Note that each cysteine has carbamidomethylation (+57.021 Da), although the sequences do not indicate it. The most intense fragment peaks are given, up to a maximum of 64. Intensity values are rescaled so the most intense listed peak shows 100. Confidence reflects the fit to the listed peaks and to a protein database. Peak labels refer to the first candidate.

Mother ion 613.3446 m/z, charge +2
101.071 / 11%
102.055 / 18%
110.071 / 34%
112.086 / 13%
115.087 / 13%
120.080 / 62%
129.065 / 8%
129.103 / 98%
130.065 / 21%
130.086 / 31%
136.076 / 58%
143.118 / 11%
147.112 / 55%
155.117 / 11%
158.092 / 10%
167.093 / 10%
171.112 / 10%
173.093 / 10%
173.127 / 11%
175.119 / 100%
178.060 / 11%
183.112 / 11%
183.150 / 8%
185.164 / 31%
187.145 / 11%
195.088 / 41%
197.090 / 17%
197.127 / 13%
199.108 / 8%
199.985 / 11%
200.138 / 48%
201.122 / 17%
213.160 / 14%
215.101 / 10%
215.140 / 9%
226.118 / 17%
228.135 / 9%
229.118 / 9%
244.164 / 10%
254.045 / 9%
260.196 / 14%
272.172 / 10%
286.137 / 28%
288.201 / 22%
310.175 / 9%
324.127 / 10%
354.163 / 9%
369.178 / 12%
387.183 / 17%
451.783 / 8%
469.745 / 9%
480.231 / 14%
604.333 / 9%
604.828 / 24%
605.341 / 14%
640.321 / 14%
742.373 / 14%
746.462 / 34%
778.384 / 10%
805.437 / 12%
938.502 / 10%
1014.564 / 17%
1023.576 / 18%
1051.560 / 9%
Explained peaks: 175.119 y1 +R; 288.201 y2 +L; 746.462 y6; 451.783 y7++ +R; 195.088 b2 +GH; 324.127 b3 +E; 480.231 b4 +R; 938.502 b8; 469.745 b8++; 1051.560 b9 +L; 158.092 y1-NH3; 1014.564 y8-NH3; 167.093 a2; 1023.576 a9; 604.333 precursor-H2O++; 604.828 precursor-NH3++; 102.055 imm(E); 110.071 imm(H); 112.086 imm(R-NH3); 120.080 imm(F)
First choice: GHERPLTFLR, 0.95
Modifications: none | Elemental formula: C55H88N18O14 | Error: +1.6 ppm | Backbone bonds with an ion: 5 of 9 | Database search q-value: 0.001 | Order taken from the database: G1-H2, P5-F8

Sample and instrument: Organism: Arabidopsis thaliana. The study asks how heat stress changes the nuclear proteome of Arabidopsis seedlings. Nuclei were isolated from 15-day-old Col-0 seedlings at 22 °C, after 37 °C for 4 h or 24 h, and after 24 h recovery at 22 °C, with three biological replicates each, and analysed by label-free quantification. The sample: strain: Col-0; material: seedling nuclei; time: 15-day-old seedlings; medium: MS medium with 1% sucrose; extract: nuclear protein extract. Digestion was done with trypsin. Instrument of acquisition: Q Exactive Plus.